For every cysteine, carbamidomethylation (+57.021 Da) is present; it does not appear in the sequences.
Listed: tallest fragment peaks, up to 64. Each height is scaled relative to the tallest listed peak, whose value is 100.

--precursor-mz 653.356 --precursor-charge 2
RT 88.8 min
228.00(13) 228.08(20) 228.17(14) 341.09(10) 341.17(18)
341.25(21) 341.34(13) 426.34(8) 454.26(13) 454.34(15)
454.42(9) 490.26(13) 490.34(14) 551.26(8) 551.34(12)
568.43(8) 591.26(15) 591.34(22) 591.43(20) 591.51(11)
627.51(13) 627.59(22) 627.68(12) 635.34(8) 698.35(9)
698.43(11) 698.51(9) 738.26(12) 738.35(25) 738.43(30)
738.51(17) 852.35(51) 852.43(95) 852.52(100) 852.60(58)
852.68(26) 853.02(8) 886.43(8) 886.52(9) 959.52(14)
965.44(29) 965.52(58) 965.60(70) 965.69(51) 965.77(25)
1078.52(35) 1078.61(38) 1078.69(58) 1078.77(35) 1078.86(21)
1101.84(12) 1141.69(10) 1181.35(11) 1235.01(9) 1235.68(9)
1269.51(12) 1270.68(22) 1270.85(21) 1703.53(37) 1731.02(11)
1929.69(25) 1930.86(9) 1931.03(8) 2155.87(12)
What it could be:
1. LNILNFTDVEK	0.99
Elemental formula: C59H96N14O19; Calculated monoisotopic mass: 1304.6976 Da; Explained intensity: 27%; Cleavages seen: 6 of 10; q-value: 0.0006; Observed mass: 1304.697 Da; Specificity: one end was not made by the enzyme
Peaks accounted for: 228.08 = b2, 341.25 = b3, 426.34 = a4, 454.34 = b4, 490.34 = y4, 551.34 = b5-17, 568.43 = b5, 591.34 = y5, 698.43 = b6-17, 738.43 = y6, 852.52 = y7, 965.60 = y8, 1078.69 = y9, 1141.69 = b10-18

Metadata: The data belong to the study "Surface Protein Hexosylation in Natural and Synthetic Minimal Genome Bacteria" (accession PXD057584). The study covers Mycoplasmoides genitalium G37 and Mycoplasma mycoides subsp. capri str. GM12. Sample details: strain: JCVI-Syn3A; material: membrane-enriched cell fraction; genotype: synthetic minimal genome; medium: SP4 medium with 3 mg/mL maltose; time: stationary phase; extract: trypsin/Lys-C digest, C18 cleanup. The proteins underwent trypsin digestion. MS used: LTQ Orbitrap Velos Pro. MS2 resolution: low (0.5 m/z tolerance).